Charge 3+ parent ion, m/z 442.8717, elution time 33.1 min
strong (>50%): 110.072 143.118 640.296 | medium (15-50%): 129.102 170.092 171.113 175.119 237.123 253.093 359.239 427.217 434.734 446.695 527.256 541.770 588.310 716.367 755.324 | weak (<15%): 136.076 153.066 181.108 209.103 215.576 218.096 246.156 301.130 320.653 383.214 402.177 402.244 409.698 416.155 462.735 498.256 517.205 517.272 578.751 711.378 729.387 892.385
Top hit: AVTYHDPC[+57.0215]HAR
How sure: almost certain
Modified residues: carbamidomethylation on C8; Molecular formula: C56H83N19O17S; Calculated monoisotopic mass: 1325.5935 Da; Backbone bonds with an ion: 7 of 10; Observed mass: 1325.593 Da; Order not shown by the fragments: A1-V2, T3-Y4, P7-C8
Interpreted peaks:
* 175.12 = y1
* 246.16 = y2
* 383.21 = y3
* 640.30 = y5
* 320.65 = y5^2
* 755.32 = y6
* 892.39 = y7
* 446.70 = y7^2
* 578.75 = y9^2
* 171.11 = b2
* 143.12 = a2
* 181.11 = int(HA-CO)
* 209.10 = int(HA)
* 253.09 = int(HD)
* 301.13 = int(YH)
* 402.18 = int(TYH)
* 416.16 = int(YHD)
* 517.21 = int(TYHD)
* 110.07 = immonium H
* 136.08 = immonium Y

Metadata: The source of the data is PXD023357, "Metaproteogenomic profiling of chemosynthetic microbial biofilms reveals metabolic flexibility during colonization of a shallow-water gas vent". The sample: organism: microbial mat metagenome (Epsilon- and Gammaproteobacteria); material: filamentous microbial biofilm; setting: shallow-water marine gas vent, about 3 m depth; extract: total protein, Laemmli buffer and urea, in-gel trypsin digest; method: label-free nanoLC-MS/MS, C18, Q Exactive HF, data-dependent acquisition. Digested with trypsin.